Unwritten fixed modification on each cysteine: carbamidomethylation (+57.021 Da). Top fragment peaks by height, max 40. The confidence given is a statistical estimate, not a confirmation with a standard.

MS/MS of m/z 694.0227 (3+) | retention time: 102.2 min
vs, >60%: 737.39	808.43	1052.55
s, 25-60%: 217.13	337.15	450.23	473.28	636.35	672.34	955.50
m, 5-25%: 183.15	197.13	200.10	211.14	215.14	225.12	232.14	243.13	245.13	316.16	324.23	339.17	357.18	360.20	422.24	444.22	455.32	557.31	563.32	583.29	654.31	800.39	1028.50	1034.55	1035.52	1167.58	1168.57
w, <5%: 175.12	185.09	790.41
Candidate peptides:
1. ELNPFAQLDPFATYIQGR 99%
Chemical formula: C96H142N24O28
Theoretical neutral mass: 2079.0425 Da
Matched intensity: 75%
Bonds covered: 14 of 17
Taxon: Sordaria macrospora
Precursor neutral mass: 2079.046 Da
Order not shown by the fragments: E1-L2, P4-A6
Ions assigned:
m/z 175.12: y1 +R
m/z 232.14: y2 +G
m/z 360.20: y3 +Q
m/z 473.28: y4 +I
m/z 636.35: y5 +Y
m/z 737.39: y6 +T
m/z 808.43: y7 +A
m/z 955.50: y8 +F
m/z 1052.55: y9 +P
m/z 1167.58: y10 +D
m/z 243.13: b2 +EL
m/z 357.18: b3 +N
m/z 672.34: b6 +PFA
m/z 800.39: b7 +Q
m/z 1028.50: b9 +LD
m/z 790.41: y7-H2O
m/z 1034.55: y9-H2O
m/z 1035.52: y9-NH3
m/z 225.12: b2-H2O
m/z 339.17: b3-H2O
m/z 583.29: b5-H2O
m/z 215.14: a2
m/z 200.10: internal-AQ
m/z 217.13: internal-PF-CO
m/z 245.13: internal-PF
m/z 316.16: internal-PFA
m/z 444.22: internal-PFAQ
m/z 557.31: internal-PFAQL

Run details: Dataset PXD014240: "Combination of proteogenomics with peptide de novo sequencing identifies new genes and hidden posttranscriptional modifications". The biological material was derived from Sordaria macrospora. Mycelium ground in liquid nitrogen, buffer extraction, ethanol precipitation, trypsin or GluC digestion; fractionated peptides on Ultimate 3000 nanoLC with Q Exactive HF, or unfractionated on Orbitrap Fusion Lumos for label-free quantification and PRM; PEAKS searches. Conditions of this sample: strain: R19027 (wild type); genotype: wild type; genome: PRJNA391581; material: mycelium; time: 7 days; medium: BMM liquid medium; method: trypsin digestion, pH 8. Digested with trypsin.